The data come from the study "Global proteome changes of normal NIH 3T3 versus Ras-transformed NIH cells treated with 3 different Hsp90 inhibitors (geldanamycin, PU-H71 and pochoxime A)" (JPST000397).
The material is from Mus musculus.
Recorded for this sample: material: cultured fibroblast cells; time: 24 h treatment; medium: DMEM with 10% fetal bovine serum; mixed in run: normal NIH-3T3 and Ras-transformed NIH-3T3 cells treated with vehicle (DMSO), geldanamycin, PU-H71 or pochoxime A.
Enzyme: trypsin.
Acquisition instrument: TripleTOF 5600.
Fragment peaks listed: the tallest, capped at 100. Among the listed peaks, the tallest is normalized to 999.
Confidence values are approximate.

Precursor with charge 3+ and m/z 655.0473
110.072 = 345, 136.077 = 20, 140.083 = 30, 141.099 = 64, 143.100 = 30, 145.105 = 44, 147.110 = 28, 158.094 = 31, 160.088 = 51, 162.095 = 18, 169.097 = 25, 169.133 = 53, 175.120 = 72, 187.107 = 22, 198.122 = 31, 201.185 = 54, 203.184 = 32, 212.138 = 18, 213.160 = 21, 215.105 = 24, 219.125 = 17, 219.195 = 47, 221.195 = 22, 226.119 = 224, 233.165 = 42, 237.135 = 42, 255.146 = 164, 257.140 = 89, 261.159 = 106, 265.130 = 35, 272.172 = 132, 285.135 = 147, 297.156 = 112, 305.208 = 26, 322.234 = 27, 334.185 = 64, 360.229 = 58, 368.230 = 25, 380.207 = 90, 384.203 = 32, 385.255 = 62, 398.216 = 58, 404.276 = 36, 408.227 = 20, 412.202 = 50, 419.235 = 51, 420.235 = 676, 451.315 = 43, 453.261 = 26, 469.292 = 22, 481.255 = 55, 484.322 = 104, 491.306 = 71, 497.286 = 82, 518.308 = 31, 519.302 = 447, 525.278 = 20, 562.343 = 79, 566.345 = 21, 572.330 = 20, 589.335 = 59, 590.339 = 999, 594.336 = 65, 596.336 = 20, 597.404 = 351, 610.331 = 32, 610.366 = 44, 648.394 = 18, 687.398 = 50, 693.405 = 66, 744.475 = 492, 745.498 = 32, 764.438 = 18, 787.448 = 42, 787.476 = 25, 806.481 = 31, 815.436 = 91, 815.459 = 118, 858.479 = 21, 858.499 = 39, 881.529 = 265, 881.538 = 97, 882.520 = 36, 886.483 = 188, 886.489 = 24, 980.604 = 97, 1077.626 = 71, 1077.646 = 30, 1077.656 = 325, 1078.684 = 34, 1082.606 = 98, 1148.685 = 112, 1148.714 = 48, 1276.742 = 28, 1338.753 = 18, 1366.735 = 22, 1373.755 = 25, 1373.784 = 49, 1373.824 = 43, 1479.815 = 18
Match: [iTRAQ8plex]-DVAPQAPVHFLVIPR
P(correct): 99%
PTMs: an iTRAQ 8-plex tag on the N-terminus | Chemical formula: C85[13C]7H147N24[15N]O22 | Calculated monoisotopic mass: 1962.1358 Da | Bonds covered: 14 of 14 | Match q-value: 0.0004 | Measured neutral mass: 1962.120 Da | Stretches of unproven order: none
Assignments: 110.072: Imm-H, 158.094: y1-17, 169.097: internal AP, 175.120: y1, 198.122: internal PQ-28, 213.160: internal LV, 226.119: internal PQ, 233.165: internal FL-28, 237.135: internal VH, 255.146: y2-17, 257.140: internal HF-28, 261.159: internal FL, 272.172: y2, 285.135: internal HF, 297.156: internal APQ, 305.208: tag ion, 334.185: internal PVH, 360.229: internal FLV, 368.230: y3-17, 384.203: internal VHF, 385.255: y3, 398.216: internal HFL, 420.235: b1, 481.255: internal PVHF, 484.322: y4, 491.306: a2, 497.286: internal VHFL, 519.302: b2, 562.343: a3, 566.345: y10-17^2, 572.330: b3-18, 590.339: b3, 594.336: internal PVHFL, 597.404: y5, 610.331: b9^2, 687.398: b4, 693.405: internal PVHFLV, 744.475: y6, 815.459: b5, 858.499: a6, 881.538: y7, 886.489: b6, 980.604: y8, 1077.656: y9, 1082.606: b8, 1148.685: y10, 1276.742: y11, 1366.735: b10, 1373.824: y12, 1479.815: b11